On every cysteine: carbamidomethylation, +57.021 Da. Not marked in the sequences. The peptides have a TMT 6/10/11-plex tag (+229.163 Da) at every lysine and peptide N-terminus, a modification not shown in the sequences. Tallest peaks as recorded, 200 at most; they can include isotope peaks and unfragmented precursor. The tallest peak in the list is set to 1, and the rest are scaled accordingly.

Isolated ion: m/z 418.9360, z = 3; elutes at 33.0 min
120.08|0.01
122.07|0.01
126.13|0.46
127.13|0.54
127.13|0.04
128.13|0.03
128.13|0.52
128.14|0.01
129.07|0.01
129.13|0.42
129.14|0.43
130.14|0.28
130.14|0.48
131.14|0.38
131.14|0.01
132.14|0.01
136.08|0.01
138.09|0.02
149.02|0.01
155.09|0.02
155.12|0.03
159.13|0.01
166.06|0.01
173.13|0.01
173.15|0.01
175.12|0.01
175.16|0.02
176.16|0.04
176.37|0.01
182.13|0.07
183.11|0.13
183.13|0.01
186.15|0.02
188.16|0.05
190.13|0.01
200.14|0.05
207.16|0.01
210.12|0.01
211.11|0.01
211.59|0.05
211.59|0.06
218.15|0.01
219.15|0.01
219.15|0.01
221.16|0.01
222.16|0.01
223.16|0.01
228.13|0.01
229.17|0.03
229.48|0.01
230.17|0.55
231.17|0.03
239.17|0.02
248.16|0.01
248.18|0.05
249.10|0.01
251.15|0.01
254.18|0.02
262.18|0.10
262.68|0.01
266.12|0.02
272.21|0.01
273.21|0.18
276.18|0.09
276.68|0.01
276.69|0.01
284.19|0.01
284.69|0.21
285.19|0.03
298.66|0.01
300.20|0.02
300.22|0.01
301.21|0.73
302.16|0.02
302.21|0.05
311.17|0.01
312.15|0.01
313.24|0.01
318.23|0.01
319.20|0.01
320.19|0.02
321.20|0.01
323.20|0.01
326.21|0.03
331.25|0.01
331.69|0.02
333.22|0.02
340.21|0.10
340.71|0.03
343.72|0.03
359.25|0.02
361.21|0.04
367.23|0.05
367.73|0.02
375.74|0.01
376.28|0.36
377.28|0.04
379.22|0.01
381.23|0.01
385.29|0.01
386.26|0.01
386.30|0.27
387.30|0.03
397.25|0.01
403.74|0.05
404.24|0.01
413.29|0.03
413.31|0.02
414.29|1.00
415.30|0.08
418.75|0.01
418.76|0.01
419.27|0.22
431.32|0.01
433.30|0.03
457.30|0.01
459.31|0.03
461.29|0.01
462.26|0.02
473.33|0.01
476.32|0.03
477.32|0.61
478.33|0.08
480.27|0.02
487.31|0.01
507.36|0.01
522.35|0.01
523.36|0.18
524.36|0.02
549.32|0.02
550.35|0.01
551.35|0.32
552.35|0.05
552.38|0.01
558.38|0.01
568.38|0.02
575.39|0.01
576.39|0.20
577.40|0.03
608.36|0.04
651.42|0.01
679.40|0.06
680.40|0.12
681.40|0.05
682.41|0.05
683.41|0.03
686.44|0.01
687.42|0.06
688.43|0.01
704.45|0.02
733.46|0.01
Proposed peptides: {"AIHQVTK": 0.99}
Molecular formula: C51[13C]8H101N13[15N]2O14 | Error: +0.0 ppm | Bonds covered: 6 of 6 | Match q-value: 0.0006 | From protein: Aspartate aminotransferase, mitochondrial (Got2, P05202) | Residues: 424-430 | Protein's organism: Mus musculus | Cleavage: one end was not made by the enzyme | Stretches of unproven order: none
Matched peaks:
mz,ion
126.13,reporter
127.13,reporter
127.13,reporter
128.13,reporter
128.13,reporter
128.14,reporter
129.13,reporter
129.14,reporter
130.14,reporter
130.14,reporter
131.14,reporter
131.14,reporter
132.14,reporter 13C
200.14,internal QV-CO
223.16,internal IH-CO
228.13,internal QV
230.17,cleaved tag
231.17,cleaved tag 13C
239.17,y2++
251.15,internal IH
266.12,internal HQ
273.21,a1
276.18,b3++
276.68,b3++ 13C
301.21,b1
302.21,b1 13C
331.69,b4-NH3++
340.21,b4++
340.71,b4++ 13C
343.72,y4-H2O++
359.25,y1-NH3
376.28,y1
377.28,y1 13C
381.23,b5-NH3++
386.30,a2
387.30,a2 13C
414.29,b2
415.30,b2 13C
459.31,y2-H2O
477.32,y2
478.33,y2 13C
523.36,a3
524.36,a3 13C
551.35,b3
552.35,b3 13C
558.38,y3-H2O
576.39,y3
577.40,y3 13C
651.42,a4
679.40,b4
686.44,y4-H2O
687.42,y4-NH3
688.43,y4-NH3 13C
704.45,y4

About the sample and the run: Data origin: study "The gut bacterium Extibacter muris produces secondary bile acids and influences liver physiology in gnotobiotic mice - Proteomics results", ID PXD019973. Sample species: Mus musculus. Cleaved with trypsin. These spectra were measured on Q Exactive HF.